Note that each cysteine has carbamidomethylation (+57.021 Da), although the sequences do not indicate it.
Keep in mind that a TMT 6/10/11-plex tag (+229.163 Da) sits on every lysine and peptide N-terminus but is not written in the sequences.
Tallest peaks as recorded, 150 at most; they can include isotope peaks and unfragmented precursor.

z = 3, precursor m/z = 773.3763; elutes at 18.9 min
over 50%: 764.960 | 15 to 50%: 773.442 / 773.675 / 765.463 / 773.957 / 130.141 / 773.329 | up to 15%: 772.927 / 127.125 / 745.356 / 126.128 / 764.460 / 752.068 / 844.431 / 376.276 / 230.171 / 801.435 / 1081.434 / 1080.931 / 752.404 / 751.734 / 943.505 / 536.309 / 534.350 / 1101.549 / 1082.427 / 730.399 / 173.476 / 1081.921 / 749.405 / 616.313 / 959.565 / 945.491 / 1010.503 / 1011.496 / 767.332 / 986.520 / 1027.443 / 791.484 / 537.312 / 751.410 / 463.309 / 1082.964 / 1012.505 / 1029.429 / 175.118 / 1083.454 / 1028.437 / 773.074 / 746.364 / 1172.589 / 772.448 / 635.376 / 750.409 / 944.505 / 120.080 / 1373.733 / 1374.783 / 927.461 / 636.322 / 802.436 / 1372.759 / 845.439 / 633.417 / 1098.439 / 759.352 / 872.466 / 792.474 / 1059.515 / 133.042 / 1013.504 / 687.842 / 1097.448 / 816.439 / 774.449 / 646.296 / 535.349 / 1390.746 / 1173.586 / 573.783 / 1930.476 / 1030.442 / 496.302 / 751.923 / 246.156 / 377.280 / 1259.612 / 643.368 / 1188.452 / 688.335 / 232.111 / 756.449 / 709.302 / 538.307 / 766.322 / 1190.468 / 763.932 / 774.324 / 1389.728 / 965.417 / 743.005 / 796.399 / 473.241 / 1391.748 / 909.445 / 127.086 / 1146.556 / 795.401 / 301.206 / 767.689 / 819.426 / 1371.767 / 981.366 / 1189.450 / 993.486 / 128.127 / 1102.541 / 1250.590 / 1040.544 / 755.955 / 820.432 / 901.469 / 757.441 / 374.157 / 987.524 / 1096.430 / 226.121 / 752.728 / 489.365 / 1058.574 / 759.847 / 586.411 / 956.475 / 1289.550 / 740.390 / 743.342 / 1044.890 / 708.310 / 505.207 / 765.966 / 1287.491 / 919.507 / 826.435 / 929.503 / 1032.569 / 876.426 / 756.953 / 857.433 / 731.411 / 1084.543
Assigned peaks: y1 at 175.118; y2 at 246.156; y4 at 496.302; y5 at 643.368; y6 at 730.399; y7 at 801.435; y8 at 872.466; y9 at 986.520; y10 at 1101.549; y11 at 1172.589; y12 at 1259.612; b1 at 301.206; b4 at 616.313; b5 at 745.356; b6 at 844.431; b7 at 945.491; b8 at 1059.515; b9 at 1146.556; y18-17^2 at 965.417; b7-18 at 927.461; prec-17^3 at 767.689; Imm-F at 120.080; whole tag at 230.171; reporter ion at 126.128; reporter ion at 127.125; reporter ion at 128.127; reporter ion at 130.141; b5 13C at 746.364; y7 13C at 802.436; b6 13C at 845.439; y9 13C at 987.524; y11 13C at 1173.586
Candidate: AAEDEVTNSADNAASFHLAR - confident, 99%
Formula: C94[13C]4H153N28[15N]O36
Precursor error: -2.9 ppm
Explained intensity: 21%
Bonds covered: 16 of 19
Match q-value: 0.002

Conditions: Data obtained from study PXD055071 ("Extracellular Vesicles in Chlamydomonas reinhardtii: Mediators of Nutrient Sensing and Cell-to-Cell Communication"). Sample source (organism): Chlamydomonas reinhardtii. Sample details: material: extracellular vesicles from culture medium. Digestion was done with trypsin. Spectra from Orbitrap Fusion, fragmentation method HCD.